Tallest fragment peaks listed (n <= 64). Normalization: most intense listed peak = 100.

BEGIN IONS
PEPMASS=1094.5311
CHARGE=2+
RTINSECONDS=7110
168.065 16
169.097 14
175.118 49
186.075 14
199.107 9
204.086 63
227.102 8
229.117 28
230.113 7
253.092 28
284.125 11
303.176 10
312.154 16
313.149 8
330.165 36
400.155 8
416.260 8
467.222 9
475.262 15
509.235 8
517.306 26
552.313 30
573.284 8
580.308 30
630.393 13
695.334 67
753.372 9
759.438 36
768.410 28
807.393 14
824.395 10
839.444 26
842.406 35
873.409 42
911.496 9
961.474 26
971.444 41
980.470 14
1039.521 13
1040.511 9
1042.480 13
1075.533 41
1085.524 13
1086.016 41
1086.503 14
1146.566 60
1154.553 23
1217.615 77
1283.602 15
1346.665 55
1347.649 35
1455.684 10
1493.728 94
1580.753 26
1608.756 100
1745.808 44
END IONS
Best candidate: VETLHDFEAANSDELTLQR
Assignment confidence: 99%
Mods: none; Chemical formula: C93H146N26O35; Theoretical neutral mass: 2187.0444 Da; Precursor mass error: +1.5 ppm; Explained intensity: 70%; Bond coverage: 15 of 18; Observed mass: 2187.048 Da; Order taken from the database: V1-E2, N11-D13
Ions assigned: 175.118 -> y1, 229.117 -> b2, 253.092 -> internal-HD, 303.176 -> y2, 312.154 -> b3-H2O, 330.165 -> b3, 416.260 -> y3, 467.222 -> internal-TLHD, 517.306 -> y4, 552.313 -> a5, 580.308 -> b5, 630.393 -> y5, 695.334 -> b6, 759.438 -> y6, 824.395 -> b7-H2O, 842.406 -> b7, 873.409 -> y15^2, 971.444 -> b8, 980.470 -> y17^2, 1042.480 -> b9, 1075.533 -> y9, 1085.524 -> precursor-H2O^2, 1086.016 -> precursor-NH3^2, 1146.566 -> y10, 1217.615 -> y11, 1346.665 -> y12, 1493.728 -> y13, 1608.756 -> y14, 1745.808 -> y15

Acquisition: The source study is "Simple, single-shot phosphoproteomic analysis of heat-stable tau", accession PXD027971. The study covers Macaca mulatta and Rattus norvegicus. The study develops an antibody-free, single-shot LC-MS/MS method to profile phosphorylation across the whole heat-stable tau protein, first in young versus aged rat frontal cortex and then in rhesus macaque prefrontal cortex. Macaques of different ages, young (<18 years) and aged (>18 years), including an aged animal with known low tau phosphorylation, were analysed. Each sample was run as total lysate and after TiO2 phosphopeptide enrichment, using either DTT or TCEP reduction. Sample details: material: dorsolateral prefrontal cortex; time: 25.3 years of age; age group: aged; extract: heat-stable fraction, total lysate (unenriched). The protein sample was treated with trypsin for digestion. Which instrument? Q Exactive.